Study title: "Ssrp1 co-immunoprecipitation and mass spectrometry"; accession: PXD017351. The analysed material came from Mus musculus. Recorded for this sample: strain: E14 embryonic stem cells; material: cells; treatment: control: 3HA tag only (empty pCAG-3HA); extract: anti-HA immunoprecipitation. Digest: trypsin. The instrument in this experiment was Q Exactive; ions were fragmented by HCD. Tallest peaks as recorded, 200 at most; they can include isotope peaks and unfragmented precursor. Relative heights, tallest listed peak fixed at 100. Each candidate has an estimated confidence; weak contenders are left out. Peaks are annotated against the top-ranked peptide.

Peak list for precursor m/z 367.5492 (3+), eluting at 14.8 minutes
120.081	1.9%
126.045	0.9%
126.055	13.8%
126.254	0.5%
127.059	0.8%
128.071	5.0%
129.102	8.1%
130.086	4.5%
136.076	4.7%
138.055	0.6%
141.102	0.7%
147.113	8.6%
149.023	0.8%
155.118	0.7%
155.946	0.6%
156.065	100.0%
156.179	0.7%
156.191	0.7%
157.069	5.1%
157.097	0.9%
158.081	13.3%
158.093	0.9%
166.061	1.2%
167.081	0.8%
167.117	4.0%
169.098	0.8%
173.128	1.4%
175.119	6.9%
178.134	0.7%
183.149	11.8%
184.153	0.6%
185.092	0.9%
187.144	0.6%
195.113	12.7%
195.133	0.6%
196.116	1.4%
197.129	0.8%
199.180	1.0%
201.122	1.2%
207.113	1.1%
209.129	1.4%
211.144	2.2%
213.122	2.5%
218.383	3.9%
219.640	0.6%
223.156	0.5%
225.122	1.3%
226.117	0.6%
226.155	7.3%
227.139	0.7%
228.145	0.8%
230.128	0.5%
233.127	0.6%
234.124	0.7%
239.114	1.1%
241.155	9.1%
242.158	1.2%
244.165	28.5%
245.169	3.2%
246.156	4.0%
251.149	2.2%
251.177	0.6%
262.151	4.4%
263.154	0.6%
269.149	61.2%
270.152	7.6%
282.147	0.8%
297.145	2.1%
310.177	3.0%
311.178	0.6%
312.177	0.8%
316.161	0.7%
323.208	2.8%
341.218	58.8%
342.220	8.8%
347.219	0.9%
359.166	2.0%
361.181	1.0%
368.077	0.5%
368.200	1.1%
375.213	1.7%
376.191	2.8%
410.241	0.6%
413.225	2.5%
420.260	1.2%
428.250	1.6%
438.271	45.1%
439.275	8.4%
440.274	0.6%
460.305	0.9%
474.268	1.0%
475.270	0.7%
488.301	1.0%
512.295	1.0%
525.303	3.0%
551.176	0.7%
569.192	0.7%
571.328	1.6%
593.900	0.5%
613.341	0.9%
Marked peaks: 175.12 y1, 312.18 y2, 413.23 y3, 512.30 y4, 613.34 y5, 228.15 b2, 375.21 b3, 488.30 b4, 158.09 y1-NH3, 428.25 y7-H2O²⁺, 347.22 a3, 460.31 a4, 120.08 immonium F
Likeliest peptide: RAFITVTHR (fairly high)
Modified residues: none
Calculated monoisotopic mass: 1099.6251 Da
Error: +0.6 ppm
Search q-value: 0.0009
Protein: Inner nuclear membrane protein Man1 (Lemd3, Q9WU40)
Location: 636-644